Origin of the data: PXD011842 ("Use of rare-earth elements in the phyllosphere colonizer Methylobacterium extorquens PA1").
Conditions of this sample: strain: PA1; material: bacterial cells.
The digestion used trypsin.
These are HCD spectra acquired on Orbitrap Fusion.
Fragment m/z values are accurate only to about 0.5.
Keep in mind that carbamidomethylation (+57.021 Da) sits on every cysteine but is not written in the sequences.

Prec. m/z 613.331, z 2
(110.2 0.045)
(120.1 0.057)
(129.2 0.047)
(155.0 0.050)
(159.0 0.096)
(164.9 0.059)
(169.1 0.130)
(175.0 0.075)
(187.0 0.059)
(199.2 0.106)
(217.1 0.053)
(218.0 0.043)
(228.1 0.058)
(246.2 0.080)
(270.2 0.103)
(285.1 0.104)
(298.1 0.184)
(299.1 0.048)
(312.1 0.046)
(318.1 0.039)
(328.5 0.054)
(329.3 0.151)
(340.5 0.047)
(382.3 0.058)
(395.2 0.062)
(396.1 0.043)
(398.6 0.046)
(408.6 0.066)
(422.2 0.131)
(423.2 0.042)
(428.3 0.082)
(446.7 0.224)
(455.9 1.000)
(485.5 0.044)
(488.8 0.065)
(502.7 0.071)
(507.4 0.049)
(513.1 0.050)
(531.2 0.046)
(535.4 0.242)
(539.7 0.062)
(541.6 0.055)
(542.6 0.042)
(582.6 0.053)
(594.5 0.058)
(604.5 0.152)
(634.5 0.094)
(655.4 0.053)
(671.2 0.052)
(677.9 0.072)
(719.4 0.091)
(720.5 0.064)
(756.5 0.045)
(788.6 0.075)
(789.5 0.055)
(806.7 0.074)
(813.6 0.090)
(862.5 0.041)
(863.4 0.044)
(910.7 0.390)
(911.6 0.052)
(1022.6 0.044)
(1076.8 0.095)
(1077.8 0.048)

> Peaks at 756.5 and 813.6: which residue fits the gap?
Gap: 57.1 | Match: glycine (G) | Residue mass: 57.0

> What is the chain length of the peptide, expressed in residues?
Residues: 12.

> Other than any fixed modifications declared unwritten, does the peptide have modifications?
No, nothing to report.

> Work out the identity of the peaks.
m/z 175.0: y1
m/z 329.3: y3
m/z 428.3: y4
m/z 541.6: y5
m/z 655.4: y6
m/z 328.5: y6++
m/z 756.5: y7
m/z 813.6: y8
m/z 910.7: y9
m/z 455.9: y9++
m/z 1022.6: y10-NH3
m/z 169.1: b2-H2O
m/z 298.1: b3-H2O
m/z 395.2: b4-H2O
m/z 604.5: precursor-H2O++
m/z 911.6: y9 M+1

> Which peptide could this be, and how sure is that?
VSEPGTNLVGPR
ID confidence: 0.99

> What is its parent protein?
Uncharacterized protein (BK022_06420, A0A1S1PBF1), residues 40 to 51.

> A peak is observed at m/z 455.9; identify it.
The ion observed at m/z 455.9 is y9++. It represents the last 9 residues (PGTNLVGPR), charge 2+.